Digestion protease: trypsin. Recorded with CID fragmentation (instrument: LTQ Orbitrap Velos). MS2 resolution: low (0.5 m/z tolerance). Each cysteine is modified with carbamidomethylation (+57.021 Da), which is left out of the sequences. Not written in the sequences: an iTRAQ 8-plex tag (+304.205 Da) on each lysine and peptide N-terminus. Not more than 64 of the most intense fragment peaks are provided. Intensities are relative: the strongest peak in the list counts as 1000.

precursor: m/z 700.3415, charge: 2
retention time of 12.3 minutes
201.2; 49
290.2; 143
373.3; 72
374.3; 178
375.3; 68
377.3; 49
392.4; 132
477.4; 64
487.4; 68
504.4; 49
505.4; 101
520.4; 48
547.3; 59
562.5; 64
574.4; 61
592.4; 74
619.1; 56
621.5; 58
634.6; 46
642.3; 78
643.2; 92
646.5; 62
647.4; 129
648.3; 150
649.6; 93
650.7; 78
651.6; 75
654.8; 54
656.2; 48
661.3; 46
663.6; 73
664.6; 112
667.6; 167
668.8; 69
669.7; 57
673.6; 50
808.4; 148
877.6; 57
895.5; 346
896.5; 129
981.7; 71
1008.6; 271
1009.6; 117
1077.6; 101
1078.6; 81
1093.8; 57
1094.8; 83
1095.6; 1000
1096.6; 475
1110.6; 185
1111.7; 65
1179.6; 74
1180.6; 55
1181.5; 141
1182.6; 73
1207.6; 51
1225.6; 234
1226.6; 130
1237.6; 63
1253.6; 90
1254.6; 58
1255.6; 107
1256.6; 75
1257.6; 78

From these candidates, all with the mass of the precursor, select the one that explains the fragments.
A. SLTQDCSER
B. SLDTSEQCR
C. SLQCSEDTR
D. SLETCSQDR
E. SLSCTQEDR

E, namely SLSCTQEDR. The b and y ions that match come to 8 for A, 8 for B, 8 for C, 9 for D and 13 for E.

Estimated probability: 0.99
Ion assignments: 290.2 (y(2)); 547.3 (y(4)); 648.3 (y(5)); 808.4 (y(6)); 895.5 (y(7)); 1008.6 (y(8)); 392.4 (b(1)); 505.4 (b(2)); 592.4 (b(3)); 981.7 (b(6)); 1110.6 (b(7)); 1225.6 (b(8)); 487.4 (b(2)-H2O); 574.4 (b(3)-H2O); 1207.6 (b(8)-H2O); 477.4 (a(2)); 896.5 (y(7)+i); 1009.6 (y(8)+i); 1111.7 (b(7)+i); 1226.6 (b(8)+i)